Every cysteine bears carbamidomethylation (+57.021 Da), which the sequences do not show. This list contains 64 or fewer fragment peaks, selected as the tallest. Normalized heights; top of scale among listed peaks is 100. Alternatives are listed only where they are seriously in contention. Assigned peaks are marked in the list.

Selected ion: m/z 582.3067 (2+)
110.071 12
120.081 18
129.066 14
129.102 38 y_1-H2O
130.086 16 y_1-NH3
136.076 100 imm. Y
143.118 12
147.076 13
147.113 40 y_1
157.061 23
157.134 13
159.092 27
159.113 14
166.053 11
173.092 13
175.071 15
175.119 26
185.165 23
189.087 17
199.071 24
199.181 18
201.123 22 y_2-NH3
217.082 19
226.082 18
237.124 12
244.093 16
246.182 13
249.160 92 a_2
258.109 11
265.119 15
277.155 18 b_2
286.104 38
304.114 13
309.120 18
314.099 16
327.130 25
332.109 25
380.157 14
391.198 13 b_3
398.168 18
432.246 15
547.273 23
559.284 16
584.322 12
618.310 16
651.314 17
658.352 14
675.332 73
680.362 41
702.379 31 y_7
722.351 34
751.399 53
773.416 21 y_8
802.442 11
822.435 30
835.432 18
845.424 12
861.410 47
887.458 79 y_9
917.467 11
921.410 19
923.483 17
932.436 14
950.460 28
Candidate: YINAGLEQGAK, probability 0.65
Precursor neutral mass: 1162.599 Da

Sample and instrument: Benchmarking of proteomic stable isotope probing: peptides from E. coli grown with defined 13C enrichment (2%, 5%, 50%) were spiked into mouse fecal microbiome peptides at 10:1 or 100:1 ratios, in triplicate. The aim was to assess detection and atom% quantification of labeled peptides in a complex community background. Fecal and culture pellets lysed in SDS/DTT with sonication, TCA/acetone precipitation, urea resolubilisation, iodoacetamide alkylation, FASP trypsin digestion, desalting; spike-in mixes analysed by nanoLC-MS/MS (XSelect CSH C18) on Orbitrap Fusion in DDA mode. Conditions of this sample: organism: mouse gut microbiome with Escherichia coli spike-in; material: feces peptides spiked with E. coli peptides; treatment: 13C-labeled E. coli peptide spike-in; dose: 2 atom% 13C. The sample was digested using trypsin. The fragmentation method was HCD, and the measurements were made on Orbitrap Fusion.